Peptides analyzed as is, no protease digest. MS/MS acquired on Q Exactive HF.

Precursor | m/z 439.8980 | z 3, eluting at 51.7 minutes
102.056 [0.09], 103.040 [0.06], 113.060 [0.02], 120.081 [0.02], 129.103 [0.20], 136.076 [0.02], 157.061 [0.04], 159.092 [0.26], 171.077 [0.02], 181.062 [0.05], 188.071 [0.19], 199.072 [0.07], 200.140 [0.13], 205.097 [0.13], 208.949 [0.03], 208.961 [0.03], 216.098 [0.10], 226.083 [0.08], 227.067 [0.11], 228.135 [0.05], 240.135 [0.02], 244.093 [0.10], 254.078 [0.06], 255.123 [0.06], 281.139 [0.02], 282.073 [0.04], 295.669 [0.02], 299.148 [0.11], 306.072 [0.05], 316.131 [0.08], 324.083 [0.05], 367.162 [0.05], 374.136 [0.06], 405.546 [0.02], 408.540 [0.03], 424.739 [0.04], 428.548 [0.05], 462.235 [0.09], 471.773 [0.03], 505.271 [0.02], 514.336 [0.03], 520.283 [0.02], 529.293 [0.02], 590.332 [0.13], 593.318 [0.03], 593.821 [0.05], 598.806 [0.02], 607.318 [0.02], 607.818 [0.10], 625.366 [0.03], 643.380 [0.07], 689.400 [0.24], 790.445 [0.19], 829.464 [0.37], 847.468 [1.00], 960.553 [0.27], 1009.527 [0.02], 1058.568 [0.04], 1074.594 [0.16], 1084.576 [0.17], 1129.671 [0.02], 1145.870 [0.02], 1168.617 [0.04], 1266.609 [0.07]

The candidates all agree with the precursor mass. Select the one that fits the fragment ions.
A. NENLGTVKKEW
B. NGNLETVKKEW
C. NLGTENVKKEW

The answer is A, NENLGTVKKEW. The counts of b and y ions that match are 10 for A, 6 for B and 6 for C.

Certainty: 0.99
Matched peaks: imm(E) (102.056) | imm(W) (159.092) | internal NL-CO (200.140) | y1 (205.097) | a2 (216.098) | b2-H2O (226.083) | b2-NH3 (227.067) | internal NL (228.135) | b2 (244.093) | y4++ (295.669) | y2-H2O (316.131) | y3 (462.235) | y8-H2O++ (471.773) | y9-NH3++ (529.293) | y4 (590.332) | y10-H2O++ (593.318) | y5 (689.400) | y6 (790.445) | y7-H2O (829.464) | y7 (847.468) | y8 (960.553) | y9 (1074.594)